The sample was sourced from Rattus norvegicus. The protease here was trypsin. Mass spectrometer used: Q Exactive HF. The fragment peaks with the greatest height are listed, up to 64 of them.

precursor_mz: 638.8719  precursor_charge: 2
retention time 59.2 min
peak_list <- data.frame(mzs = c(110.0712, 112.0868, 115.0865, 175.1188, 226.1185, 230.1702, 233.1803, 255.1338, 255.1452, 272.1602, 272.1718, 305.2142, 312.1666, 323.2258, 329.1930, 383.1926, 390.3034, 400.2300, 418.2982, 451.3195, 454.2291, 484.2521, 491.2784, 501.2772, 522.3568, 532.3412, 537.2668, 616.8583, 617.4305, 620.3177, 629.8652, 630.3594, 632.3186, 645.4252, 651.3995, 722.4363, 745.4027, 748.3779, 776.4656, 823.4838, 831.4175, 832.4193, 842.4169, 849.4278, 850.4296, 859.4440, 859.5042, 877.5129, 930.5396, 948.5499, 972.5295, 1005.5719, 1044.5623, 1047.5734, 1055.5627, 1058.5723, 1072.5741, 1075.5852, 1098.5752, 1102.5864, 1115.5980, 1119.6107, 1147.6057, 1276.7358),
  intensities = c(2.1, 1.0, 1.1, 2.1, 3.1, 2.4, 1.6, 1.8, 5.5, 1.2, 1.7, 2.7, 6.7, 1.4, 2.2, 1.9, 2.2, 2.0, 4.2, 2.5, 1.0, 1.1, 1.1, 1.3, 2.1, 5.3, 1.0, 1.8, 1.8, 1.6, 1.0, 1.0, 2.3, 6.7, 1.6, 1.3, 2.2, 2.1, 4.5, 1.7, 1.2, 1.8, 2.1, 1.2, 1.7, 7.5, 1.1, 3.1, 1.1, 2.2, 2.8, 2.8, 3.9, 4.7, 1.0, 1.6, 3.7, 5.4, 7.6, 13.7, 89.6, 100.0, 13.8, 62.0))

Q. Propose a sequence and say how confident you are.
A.
1. [TMTpro]-LNIMTAGPR [99%]

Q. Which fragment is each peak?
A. precursor (1276.7358); y8 (859.4440); b3 (645.4252); y3-NH3 (312.1666); y2-NH3 (255.1452); b2 (532.3412); b4 (776.4656); b1 (418.2982); b5 (877.5129); b7 (1005.5719); intact tag (305.2142); y6 (632.3186); y3 (329.1930); a1 (390.3034); y7 (745.4027); b6 (948.5499); y1 (175.1188); y8-NH3 (842.4169); y4 (400.2300); a3 (617.4305); y2 (272.1718); y5 (501.2772); b5-H2O (859.5042); y5-NH3 (484.2521); b6-H2O (930.5396); precursor-NH3++ (630.3594); precursor-H2O++ (629.8652); imm. R-NH3 (112.0868)

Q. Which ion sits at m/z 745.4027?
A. The m/z 745.4027 peak is y7, meaning the last 7 residues (IMTAGPR), charge 1+.

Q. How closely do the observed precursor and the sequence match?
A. Calculation gives m/z 638.8720, hence an error of -0.1 ppm.

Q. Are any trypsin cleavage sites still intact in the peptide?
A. There are none.